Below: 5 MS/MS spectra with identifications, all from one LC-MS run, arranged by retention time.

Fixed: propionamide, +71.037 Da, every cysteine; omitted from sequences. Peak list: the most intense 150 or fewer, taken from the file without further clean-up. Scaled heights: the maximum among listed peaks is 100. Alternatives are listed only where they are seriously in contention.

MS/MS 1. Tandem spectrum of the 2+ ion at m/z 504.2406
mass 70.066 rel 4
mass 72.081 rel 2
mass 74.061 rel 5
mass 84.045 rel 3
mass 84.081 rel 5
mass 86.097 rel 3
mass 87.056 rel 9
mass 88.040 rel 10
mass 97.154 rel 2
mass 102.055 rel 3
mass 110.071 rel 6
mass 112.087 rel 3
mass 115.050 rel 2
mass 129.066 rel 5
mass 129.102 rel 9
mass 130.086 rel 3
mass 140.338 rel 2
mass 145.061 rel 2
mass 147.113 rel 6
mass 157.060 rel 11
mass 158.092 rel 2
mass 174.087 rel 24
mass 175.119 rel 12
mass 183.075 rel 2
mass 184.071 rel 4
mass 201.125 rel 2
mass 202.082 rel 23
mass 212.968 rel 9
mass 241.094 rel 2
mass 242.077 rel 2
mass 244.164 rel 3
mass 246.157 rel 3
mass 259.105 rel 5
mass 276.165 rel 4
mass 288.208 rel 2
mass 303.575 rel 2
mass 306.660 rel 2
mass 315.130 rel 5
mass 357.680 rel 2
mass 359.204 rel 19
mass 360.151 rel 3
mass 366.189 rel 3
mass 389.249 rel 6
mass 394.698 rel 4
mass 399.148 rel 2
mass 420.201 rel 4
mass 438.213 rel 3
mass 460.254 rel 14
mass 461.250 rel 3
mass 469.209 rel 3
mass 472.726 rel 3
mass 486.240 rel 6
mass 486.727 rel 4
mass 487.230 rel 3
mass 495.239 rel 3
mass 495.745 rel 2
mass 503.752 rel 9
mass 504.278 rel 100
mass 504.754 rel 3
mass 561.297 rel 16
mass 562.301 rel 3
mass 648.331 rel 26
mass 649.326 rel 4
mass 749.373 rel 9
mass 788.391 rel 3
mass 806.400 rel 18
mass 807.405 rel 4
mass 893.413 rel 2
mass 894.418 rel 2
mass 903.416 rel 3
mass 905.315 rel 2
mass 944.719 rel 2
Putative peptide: NSGTSTTPSR 99%
PTMs: none
Calculated mass: 1006.4680 Da
Precursor mass error: -1.3 ppm
Protein match: Insulin-like growth factor-binding protein 6 (IGFBP6, Q05718)
Fragment ions: 70.066 is Imm-P, 74.061 is Imm-T, 87.056 is a1, 112.087 is Imm-R-NH3, 145.061 is internal SG, 158.092 is y1-NH3, 174.087 is a2, 175.119 is y1, 184.071 is b2-H2O, 202.082 is b2, 241.094 is b3-H2O, 242.077 is b3-NH3, 259.105 is b3, 359.204 is y3, 360.151 is b4, 366.189 is y7-H2O++, 394.698 is y8-H2O++, 438.213 is y9-H2O++, 460.254 is y4, 495.239 is p-H2O++, 561.297 is y5, 562.301 is y5 iso1, 648.331 is y6, 749.373 is y7, 788.391 is y8-H2O, 806.400 is y8, 807.405 is y8 iso1

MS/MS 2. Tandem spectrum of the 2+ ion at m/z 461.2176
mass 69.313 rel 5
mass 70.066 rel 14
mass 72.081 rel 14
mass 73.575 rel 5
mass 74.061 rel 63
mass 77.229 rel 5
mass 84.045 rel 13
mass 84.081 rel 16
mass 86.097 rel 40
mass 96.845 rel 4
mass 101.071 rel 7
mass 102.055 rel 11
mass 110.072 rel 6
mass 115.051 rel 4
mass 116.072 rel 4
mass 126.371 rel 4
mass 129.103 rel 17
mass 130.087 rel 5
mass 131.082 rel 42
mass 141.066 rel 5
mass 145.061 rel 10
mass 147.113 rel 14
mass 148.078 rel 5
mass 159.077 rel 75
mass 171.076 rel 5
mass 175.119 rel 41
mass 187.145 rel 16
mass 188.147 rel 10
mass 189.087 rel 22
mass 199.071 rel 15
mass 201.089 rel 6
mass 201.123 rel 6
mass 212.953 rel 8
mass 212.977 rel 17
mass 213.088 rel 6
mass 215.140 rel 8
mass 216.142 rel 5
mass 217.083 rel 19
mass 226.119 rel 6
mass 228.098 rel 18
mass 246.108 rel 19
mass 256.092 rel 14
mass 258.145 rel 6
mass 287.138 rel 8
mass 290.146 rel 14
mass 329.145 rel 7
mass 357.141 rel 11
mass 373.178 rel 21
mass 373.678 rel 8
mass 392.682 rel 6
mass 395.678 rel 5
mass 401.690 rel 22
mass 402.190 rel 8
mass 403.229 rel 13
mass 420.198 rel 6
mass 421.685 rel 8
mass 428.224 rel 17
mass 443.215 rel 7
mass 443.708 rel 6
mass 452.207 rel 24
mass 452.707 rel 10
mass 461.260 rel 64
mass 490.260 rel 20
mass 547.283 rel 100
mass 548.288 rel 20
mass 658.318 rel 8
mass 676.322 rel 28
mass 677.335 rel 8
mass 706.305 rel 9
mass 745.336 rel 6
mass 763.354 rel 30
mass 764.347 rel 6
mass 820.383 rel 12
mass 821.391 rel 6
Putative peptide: TGSEGSIDR 99%
PTMs: none
Calculated mass: 920.4199 Da
Precursor mass error: +0.8 ppm
Fragment ions: 74.061 is a1, 84.045 is Imm-E-H2O, 86.097 is Imm-L/I, 102.055 is Imm-E, 131.082 is a2, 141.066 is b2-H2O, 145.061 is internal GS, 159.077 is b2, 175.119 is y1, 189.087 is internal SE-CO, 199.071 is internal SE-H2O, 201.123 is internal SI, 217.083 is internal SE, 228.098 is b3-H2O, 246.108 is b3, 258.145 is internal GSI, 290.146 is y2, 357.141 is b4-H2O, 373.178 is y7-H2O++, 373.678 is y7-H2O++ iso1, 401.690 is y8-H2O++, 402.190 is y8-H2O++ iso1, 403.229 is y3, 452.207 is p-H2O++, 452.707 is p-H2O++ iso1, 490.260 is y4, 547.283 is y5, 548.288 is y5 iso1, 658.318 is y6-H2O, 676.322 is y6, 763.354 is y7, 820.383 is y8, 821.391 is y8 iso1

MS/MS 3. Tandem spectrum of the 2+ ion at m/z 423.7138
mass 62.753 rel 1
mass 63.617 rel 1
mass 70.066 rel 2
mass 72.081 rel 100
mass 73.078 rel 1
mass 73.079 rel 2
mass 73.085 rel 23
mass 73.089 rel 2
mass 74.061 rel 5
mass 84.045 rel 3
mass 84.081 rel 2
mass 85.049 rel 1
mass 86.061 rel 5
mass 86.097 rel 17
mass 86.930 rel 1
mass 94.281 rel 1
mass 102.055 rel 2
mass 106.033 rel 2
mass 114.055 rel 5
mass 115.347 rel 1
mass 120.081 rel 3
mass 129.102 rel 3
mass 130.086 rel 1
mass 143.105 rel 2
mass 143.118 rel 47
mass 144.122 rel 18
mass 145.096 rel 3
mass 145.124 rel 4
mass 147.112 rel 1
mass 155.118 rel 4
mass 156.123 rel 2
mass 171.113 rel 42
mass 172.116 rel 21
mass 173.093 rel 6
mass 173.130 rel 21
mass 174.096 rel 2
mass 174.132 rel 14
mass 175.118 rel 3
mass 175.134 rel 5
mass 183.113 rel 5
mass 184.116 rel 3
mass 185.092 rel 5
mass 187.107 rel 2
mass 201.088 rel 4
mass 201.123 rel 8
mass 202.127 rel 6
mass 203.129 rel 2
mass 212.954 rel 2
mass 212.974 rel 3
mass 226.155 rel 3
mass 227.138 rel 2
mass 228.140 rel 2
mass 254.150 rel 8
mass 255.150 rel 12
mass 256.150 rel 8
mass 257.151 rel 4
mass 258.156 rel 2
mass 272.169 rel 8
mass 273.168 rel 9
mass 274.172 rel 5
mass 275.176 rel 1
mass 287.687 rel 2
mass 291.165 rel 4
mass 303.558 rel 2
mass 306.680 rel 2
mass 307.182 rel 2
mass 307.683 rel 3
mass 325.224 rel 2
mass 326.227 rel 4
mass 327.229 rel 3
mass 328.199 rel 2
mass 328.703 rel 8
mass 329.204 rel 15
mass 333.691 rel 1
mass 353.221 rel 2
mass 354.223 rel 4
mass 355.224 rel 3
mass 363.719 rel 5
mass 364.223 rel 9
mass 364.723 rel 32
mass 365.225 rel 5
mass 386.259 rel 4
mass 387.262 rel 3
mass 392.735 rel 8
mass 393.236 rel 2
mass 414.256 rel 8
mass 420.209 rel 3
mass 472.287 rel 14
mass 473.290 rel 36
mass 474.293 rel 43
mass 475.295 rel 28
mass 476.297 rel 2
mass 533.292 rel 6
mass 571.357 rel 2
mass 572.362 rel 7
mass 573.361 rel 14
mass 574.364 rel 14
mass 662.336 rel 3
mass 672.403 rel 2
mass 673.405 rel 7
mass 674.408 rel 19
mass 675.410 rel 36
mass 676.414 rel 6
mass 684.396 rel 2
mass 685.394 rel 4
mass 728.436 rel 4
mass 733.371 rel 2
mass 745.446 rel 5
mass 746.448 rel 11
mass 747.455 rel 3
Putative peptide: (+42.01)-AAELEGSK 90%
PTMs: acetylation on the N-terminus
Calculated mass: 845.4131 Da
Precursor mass error: -0.0 ppm
Protein match: COMM domain-containing protein 1 (COMMD1, Q2M2T5)
Fragment ions: 84.045 is Imm-E-H2O, 84.081 is Imm-K-NH3, 86.061 is a1, 86.097 is Imm-L/I, 102.055 is Imm-E, 114.055 is b1, 129.102 is y1-H2O, 130.086 is y1-NH3, 147.112 is y1, 185.092 is b2, 291.165 is y3, 420.209 is y4, 533.292 is y5, 662.336 is y6, 733.371 is y7

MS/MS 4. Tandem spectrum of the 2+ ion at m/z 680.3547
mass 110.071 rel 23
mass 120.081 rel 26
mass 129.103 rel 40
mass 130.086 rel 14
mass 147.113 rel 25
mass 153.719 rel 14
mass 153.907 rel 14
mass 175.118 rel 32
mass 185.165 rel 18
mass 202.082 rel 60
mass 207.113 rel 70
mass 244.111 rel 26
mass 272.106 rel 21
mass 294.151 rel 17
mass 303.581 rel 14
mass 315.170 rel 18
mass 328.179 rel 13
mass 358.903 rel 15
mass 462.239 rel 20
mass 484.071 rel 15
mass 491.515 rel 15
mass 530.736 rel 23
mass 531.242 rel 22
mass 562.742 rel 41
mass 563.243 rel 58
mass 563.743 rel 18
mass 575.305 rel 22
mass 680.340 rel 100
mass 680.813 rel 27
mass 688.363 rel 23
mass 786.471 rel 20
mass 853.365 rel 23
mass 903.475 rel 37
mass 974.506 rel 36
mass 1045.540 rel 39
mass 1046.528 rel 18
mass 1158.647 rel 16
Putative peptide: SNLAAMEQQIVR 90%
PTMs: none
Calculated mass: 1358.6976 Da
Precursor mass error: -2.0 ppm
Protein match: Protein diaphanous homolog 2 (DIAPH2, A0A3Q1MNK0)
Fragment ions: 175.118 is y1, 202.082 is b2, 315.170 is b3, 903.475 is y7, 974.506 is y8, 1045.540 is y9, 1158.647 is y10

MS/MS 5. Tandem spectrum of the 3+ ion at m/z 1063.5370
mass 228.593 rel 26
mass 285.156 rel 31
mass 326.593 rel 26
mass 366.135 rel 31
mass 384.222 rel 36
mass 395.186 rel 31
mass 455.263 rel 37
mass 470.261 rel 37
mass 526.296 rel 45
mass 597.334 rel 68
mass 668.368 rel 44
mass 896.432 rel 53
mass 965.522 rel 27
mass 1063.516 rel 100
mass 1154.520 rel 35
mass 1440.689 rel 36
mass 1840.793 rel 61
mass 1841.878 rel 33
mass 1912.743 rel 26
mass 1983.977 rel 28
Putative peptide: AVAAAAAAAVTPAAVAAPTTTSAQEEPEAEPEPK 90%
PTMs: none
Calculated mass: 3187.5885 Da
Precursor mass error: +0.2 ppm
Protein match: Serine/arginine repetitive matrix protein 1 (SRRM1, A0A3Q1MSC8)
Fragment ions: 285.156 is internal AAAA, 384.222 is b5, 455.263 is b6, 470.261 is y4, 526.296 is b7, 597.334 is b8, 668.368 is b9, 896.432 is y8, 965.522 is b12, 1154.520 is y10

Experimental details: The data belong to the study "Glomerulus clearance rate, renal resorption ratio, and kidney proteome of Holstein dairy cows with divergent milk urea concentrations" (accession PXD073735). Source organism: Bos taurus. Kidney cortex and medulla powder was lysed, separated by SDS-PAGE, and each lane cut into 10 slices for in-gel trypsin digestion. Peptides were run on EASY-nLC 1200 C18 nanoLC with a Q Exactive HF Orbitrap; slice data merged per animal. Sample details: strain: German Holstein; material: kidney cortex and medulla; medium: total mixed ration, 15% crude protein. Protease: trypsin. Tandem mass spectra were obtained on Q Exactive HF.